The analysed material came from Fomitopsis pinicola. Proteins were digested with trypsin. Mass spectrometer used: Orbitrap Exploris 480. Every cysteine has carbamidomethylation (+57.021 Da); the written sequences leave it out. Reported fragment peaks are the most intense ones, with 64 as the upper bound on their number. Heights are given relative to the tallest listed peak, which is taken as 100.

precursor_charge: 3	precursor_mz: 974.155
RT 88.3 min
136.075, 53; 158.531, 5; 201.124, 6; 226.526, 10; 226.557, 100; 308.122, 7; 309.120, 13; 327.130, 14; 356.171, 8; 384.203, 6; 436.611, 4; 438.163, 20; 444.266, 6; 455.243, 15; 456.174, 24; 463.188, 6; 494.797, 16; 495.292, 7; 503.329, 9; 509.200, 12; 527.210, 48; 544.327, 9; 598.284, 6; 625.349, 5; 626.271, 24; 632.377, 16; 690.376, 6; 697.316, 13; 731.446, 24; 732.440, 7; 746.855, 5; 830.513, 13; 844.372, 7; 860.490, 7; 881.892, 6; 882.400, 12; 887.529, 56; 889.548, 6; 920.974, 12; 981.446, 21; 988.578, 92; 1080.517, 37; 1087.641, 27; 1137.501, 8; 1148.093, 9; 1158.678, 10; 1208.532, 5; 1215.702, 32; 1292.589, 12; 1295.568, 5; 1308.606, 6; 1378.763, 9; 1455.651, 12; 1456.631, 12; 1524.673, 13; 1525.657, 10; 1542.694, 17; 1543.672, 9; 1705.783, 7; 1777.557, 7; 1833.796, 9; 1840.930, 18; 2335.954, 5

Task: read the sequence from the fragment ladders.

The 3+ precursor at m/z 974.155 corresponds to a neutral mass of 2919.443 Da.

We read the y series from the C-terminus, starting from water plus a proton (19.018):
y(n) 503.329: +484.311 = residues not identified by this step
y(n) 632.377: +129.048 = E
y(n) 731.446: +99.069 = V
y(n) 830.513: +99.067 = V
y(n) 887.529: +57.016 = G
y(n) 988.578: +101.049 = T
y(n) 1087.641: +99.063 = V
y(n) 1158.678: +71.037 = A
y(n) 1215.702: +57.024 = G
y(n) 1378.763: +163.061 = Y
y(n) 1840.930: +462.167 = residues not identified by this step
Interval from the last y ion to the full peptide (MH+): 1079.52 = residues not identified by this step

b series (read from the N-terminus; start 1.007, a proton):
b(n) 327.130: +326.123 = a gap consistent with Y + Y
b(n) 456.174: +129.044 = E
b(n) 527.210: +71.036 = A
b(n) 626.271: +99.061 = V
b(n) 697.316: +71.045 = A
b(n) 844.372: +147.056 = F
b(n) 981.446: +137.074 = H
b(n) 1080.517: +99.071 = V
b(n) 1292.589: +212.072 = tentatively D + P, order unknown
b(n) 1455.651: +163.062 = Y
b(n) 1542.694: +87.043 = S

Putting the steps together: [326.123 Da]EAVAFHV[212.072 Da]YSYGAVTGVVE[484.311 Da]. This is not a full sequence.

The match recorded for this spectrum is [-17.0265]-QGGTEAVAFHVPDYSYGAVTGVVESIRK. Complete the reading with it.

Gap 326.123 -> [-17.0265]-QGGT (326.123)
Gap 212.072 -> PD (212.080)
Gap 484.311 -> SIRK (484.312)
Peptide mass: 2919.440 Da (calculated).

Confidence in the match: near certain
Peak assignments:
| m/z | ion |
|---|---|
| 136.075 | imm. Y |
| 201.124 | VT internal |
| 308.122 | SYG internal |
| 309.120 | b4-H2O |
| 327.130 | b4 |
| 356.171 | AFH internal |
| 384.203 | FHV internal |
| 438.163 | b5-H2O |
| 444.266 | y8 2+ |
| 455.243 | VAFH internal |
| 456.174 | b5 |
| 494.797 | y9 2+ |
| 503.329 | y4 |
| 509.200 | b6-H2O |
| 527.210 | b6 |
| 544.327 | y10 2+ |
| 598.284 | a7 |
| 626.271 | b7 |
| 632.377 | y5 |
| 697.316 | b8 |
| 731.446 | y6 |
| 830.513 | y7 |
| 844.372 | b9 |
| 881.892 | b17 2+ |
| 882.400 | b17 2+ 13C |
| 887.529 | y8 |
| 920.974 | y17 2+ |
| 981.446 | b10 |
| 988.578 | y9 |
| 1080.517 | b11 |
| 1087.641 | y10 |
| 1148.093 | y21 2+ |
| 1158.678 | y11 |
| 1215.702 | y12 |
| 1292.589 | b13 |
| 1378.763 | y13 |
| 1455.651 | b14 |
| 1524.673 | b15-H2O |
| 1525.657 | b15-NH3 |
| 1542.694 | b15 |
| 1705.783 | b16 |
| 1833.796 | b18 |
| 1840.930 | y17 |